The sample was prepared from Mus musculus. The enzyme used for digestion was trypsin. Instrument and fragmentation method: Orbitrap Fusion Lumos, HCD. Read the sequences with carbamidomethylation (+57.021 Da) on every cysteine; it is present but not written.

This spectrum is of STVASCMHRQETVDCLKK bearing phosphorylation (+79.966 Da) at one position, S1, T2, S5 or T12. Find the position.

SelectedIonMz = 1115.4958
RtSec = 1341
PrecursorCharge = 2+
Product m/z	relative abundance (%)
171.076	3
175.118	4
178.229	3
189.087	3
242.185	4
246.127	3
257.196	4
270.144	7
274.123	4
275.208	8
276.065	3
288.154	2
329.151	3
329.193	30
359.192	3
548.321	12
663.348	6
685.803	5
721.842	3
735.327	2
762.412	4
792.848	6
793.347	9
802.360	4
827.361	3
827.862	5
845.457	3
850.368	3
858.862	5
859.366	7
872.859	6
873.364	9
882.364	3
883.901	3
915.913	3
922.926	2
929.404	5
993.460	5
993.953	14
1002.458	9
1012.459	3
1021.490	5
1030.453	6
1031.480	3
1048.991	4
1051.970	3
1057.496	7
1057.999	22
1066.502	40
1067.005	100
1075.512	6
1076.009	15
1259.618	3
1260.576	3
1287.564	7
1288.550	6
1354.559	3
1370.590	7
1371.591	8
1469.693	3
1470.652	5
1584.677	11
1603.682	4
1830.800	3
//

The observation of b9+ at 1030.453 and b11+ at 1287.564 is consistent with T12 and inconsistent with S5. With the modification on T12 there is a fit to b2+ at 189.087, b9+ at 1030.453 and b11+ at 1287.564; with it on T2 there is not. Placement on T12 fits b2+ at 189.087, b9+ at 1030.453 and b11+ at 1287.564; placement on S1 does not. T12 carries the modification: STVASCMHRQET[Phospho]VDCLKK.

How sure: confident, 98%
Explained peaks: 1067.005 -> parent-H3PO4++ iso1, 1066.502 -> parent-H3PO4++, 548.321 -> y4+, 1584.677 -> b14-H3PO4+, 873.364 -> b15-H3PO4++ iso1, 1002.458 -> a9+, 793.347 -> b14-H3PO4++ iso1, 275.208 -> y2+, 1371.591 -> b12-H3PO4+ iso1, 270.144 -> b3-H2O+, 1287.564 -> b11+, 1370.590 -> b12-H3PO4+, 1030.453 -> b9+, 872.859 -> b15-H3PO4++, 792.848 -> b14-H3PO4++, 663.348 -> y5+, 685.803 -> b12-H3PO4++, 993.460 -> b17-H3PO4++, 929.404 -> b16-H3PO4++, 257.196 -> y2-H2O+, 762.412 -> y6+, 171.076 -> b2-H2O+, 189.087 -> b2+, 845.457 -> y7-H3PO4+, 359.192 -> b4+, 735.327 -> b13-H3PO4++, 288.154 -> b3+, 922.926 -> y15-H3PO4++